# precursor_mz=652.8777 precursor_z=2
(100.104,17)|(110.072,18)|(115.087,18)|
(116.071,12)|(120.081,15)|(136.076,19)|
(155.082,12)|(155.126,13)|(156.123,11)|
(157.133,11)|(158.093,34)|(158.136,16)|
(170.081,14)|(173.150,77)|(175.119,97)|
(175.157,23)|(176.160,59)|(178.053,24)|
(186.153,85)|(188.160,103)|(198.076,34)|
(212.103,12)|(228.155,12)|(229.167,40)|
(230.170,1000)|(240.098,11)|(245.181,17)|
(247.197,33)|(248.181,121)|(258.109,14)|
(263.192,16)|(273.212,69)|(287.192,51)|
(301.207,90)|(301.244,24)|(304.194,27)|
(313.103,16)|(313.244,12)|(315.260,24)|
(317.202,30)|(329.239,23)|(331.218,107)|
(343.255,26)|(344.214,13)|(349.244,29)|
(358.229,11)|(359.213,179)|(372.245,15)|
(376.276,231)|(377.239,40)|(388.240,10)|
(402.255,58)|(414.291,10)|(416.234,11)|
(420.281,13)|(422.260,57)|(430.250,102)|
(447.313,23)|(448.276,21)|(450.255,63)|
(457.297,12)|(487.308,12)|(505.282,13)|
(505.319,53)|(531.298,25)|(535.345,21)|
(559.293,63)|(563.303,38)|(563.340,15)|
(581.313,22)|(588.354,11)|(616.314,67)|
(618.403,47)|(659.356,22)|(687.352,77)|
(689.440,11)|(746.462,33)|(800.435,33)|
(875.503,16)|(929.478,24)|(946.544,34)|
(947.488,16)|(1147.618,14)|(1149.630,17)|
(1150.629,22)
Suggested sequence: [+229.1629]-EAEGALEK[+229.1629]
How sure: 99%
Close rivals: n/a
Modifications: a TMT 6/10/11-plex tag on the N-terminus and a TMT 6/10/11-plex tag on K8; Chemical formula: C51[13C]8H99N11[15N]2O19; Calculated mass: 1303.7389 Da; Mass error: +1.5 ppm; Intensity explained: 54%; Bonds covered: 7 of 7; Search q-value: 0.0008; Observed mass: 1303.741 Da
Identified fragments: cleaved tag 230.170, int AEG-H2O 240.098, int AEG 258.109, a1 331.218, b1 359.213, y1 376.276, a2 402.255, b2 430.250, y2-H2O 487.308, y2 505.319, a3 531.298, b3 559.293, b4 616.314, y3 618.403, a5 659.356, b5 687.352, y4 689.440, y5 746.462, b6 800.435, y6 875.503, b7 929.478, y7 946.544

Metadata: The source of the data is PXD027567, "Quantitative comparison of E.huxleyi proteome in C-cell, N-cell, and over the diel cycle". Sample origin: Emiliania huxleyi. The protease here was trypsin. Fragment spectra were generated by HCD and measured on Q Exactive HF.